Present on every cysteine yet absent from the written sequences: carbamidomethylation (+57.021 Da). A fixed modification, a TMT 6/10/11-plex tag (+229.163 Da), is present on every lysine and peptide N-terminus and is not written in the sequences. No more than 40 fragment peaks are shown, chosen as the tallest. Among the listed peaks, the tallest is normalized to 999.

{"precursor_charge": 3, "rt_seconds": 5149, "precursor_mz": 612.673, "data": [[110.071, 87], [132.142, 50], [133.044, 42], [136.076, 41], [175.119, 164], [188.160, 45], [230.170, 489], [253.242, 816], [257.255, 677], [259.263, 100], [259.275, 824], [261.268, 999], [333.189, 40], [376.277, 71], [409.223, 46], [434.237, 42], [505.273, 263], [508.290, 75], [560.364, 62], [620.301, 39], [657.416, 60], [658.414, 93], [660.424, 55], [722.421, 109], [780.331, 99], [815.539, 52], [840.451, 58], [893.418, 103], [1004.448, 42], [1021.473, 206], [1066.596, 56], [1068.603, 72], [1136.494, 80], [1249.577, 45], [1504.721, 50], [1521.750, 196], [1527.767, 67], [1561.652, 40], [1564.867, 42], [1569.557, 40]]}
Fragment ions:
175.119: y1+ +R
333.189: y3+ +SA
434.237: y4+ +T
505.273: y5+ +A
620.301: y6+ +D
780.331: y7+ +C
893.418: y8+ +L
1021.473: y9+ +Q
1136.494: y10+ +D
1249.577: y11+ +L
815.539: b3+ +KLD
1004.448: y9-NH3+
133.044: Imm-C(cam)
230.170: intact tag
Proposed sequence: KLDQLCDATSAR
ID confidence: firm
Formula: C71[13C]8H136N20[15N]2O25S; Calculated monoisotopic mass: 1834.9977 Da; Bond coverage: 10 of 11; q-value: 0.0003; Order not shown by the fragments: S10-A11

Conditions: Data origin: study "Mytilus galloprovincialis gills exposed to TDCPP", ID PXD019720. Sample: Mytilus galloprovincialis. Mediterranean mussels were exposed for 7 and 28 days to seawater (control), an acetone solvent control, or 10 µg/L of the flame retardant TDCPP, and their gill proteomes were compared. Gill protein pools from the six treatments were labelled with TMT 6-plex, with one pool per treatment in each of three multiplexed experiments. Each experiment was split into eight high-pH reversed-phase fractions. Sample conditions: run type: fraction series; material: gills; mixed conditions: control, solvent control (acetone) and TDCPP 10 µg/L at 7 and 28 days; extract: high pH reversed-phase peptide fraction; fraction: fraction 5. The digest was prepared with trypsin. Run on LTQ Orbitrap Elite.